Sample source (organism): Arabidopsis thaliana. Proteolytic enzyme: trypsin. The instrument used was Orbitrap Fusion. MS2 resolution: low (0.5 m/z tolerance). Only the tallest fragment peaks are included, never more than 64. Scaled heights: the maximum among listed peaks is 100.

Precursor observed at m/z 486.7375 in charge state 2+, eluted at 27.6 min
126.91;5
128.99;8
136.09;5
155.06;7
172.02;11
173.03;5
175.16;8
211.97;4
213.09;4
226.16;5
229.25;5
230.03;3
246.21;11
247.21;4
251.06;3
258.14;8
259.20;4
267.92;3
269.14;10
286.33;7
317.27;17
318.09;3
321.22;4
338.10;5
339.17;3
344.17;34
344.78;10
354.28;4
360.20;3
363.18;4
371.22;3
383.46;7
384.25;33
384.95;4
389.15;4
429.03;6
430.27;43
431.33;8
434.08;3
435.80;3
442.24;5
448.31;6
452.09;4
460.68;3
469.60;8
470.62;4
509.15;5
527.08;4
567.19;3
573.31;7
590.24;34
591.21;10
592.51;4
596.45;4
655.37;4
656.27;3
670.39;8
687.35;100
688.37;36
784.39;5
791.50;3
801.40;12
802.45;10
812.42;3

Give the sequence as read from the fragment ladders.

A neutral mass of 971.460 Da follows from the precursor at m/z 486.7375 with charge 2+.

y ions, from the C-terminus, starting at water plus a proton (19.018):
y1 175.16: +156.14 = R
y2 246.21: +71.05 = A
y3 317.27: +71.06 = A
y4 430.27: +113.00 = L/I
y5 590.24: +159.97 = C(+57.02)
y6 687.35: +97.11 = P
y7 801.40: +114.05 = N
From the end of the y ladder to the whole peptide (MH+): 171.07 = a gap (could be G + N, in either order)

These steps get as far as [gap 171.07]NPC[Carbamidomethyl]LAAR, leaving the gaps open. I and L are not distinguished.

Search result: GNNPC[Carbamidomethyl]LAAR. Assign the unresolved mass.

The gap of 171.07 is GN, calculated 171.064.
Its calculated mass is 971.461 Da, and the precursor gives 971.460.

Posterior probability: 0.99
Matched peaks: {"b2-NH3": 155.06, "b2": 172.02, "y1": 175.16, "y2": 246.21, "a3": 258.14, "b3-NH3": 269.14, "y3": 317.27, "y6(2+)": 344.17, "y4": 430.27, "y4+i": 431.33, "y5-NH3": 573.31, "y5": 590.24, "y5+i": 591.21, "y6-NH3": 670.39, "y6": 687.35, "y6+i": 688.37, "y7-NH3": 784.39, "y7": 801.40}